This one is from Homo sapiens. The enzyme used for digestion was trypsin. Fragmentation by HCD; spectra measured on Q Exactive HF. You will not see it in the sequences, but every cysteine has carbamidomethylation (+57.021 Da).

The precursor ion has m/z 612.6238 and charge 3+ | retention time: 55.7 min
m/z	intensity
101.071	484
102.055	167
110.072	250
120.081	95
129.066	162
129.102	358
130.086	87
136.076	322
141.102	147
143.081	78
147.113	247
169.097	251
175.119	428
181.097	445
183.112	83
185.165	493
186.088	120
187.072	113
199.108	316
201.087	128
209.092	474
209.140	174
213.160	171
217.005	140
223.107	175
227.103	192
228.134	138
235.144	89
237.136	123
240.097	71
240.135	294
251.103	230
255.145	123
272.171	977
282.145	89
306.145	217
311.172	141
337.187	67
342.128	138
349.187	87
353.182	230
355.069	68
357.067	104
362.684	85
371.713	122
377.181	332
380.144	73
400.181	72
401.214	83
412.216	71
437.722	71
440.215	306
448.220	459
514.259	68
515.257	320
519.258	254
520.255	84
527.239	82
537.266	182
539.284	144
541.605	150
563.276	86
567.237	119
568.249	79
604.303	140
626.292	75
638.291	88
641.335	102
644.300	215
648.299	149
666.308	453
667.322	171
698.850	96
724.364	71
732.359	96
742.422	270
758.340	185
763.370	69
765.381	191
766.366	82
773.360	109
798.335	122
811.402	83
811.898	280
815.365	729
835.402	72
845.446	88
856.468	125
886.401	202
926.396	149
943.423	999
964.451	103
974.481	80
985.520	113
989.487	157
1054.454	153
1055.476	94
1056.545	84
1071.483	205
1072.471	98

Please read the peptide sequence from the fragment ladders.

The precursor at m/z 612.6238, charge 3+, has a neutral mass of 1834.850 Da.

y series from the C-terminal end, starting value H2O + H+ (19.018):
y1 175.119: +156.101 = R
y2 272.171: +97.052 = P
y3 401.214: +129.043 = E
y4 515.257: +114.043 = N
y5 644.300: +129.043 = E
y6 758.340: +114.040 = N
y7 815.365: +57.025 = G
y8 886.401: +71.036 = A
y9 943.423: +57.022 = G
y10 1071.483: +128.060 = Q
MH+ - last y ion: 764.37 = an unresolved gap

Starting from a proton (1.007), the b series reads from the N-terminus:
b2 227.103: +226.096 = a gap, perhaps E + P
b(n) 537.266: +310.163 = an unresolved gap
b(n) 666.308: +129.042 = E
b(n) 765.381: +99.073 = V

These steps get as far as [226.096 Da][310.163 Da]EVQGAGNENEPR, leaving the gaps open.

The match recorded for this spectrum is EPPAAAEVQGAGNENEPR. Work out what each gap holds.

226.096 = EP (calculated 226.095)
310.163 = PAAA (calculated 310.164)
Its calculated mass is 1834.845 Da, and the precursor gives 1834.850.

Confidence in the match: high
Annotated peaks: Imm-Q 101.071 | a1 102.055 | int(GA) 129.066 | int(PA-CO) 141.102 | int(AA) 143.081 | int(PA) 169.097 | y1 175.119 | int(QG) 186.088 | a2 199.108 | int(AE) 201.087 | b2-H2O 209.092 | b2 227.103 | int(VQ) 228.134 | int(PAA) 240.135 | y2-NH3 255.145 | y2 272.171 | b3-H2O 306.145 | int(PAAA) 311.172 | int(PPAA) 337.187 | b4-H2O 377.181 | y3 401.214 | int(PAAAE) 440.215 | b5-H2O 448.220 | y4 515.257 | b6-H2O 519.258 | y10-H2O²⁺ 527.239 | b6 537.266 | int(PAAAEV) 539.284 | y5-H2O 626.292 | y5 644.300 | b7-H2O 648.299 | b7 666.308 | y6 758.340 | b8 765.381 | y7-NH3 798.335 | y7 815.365 | y8 886.401 | y9-NH3 926.396 | y9 943.423 | y10-NH3 1054.454 | y10 1071.483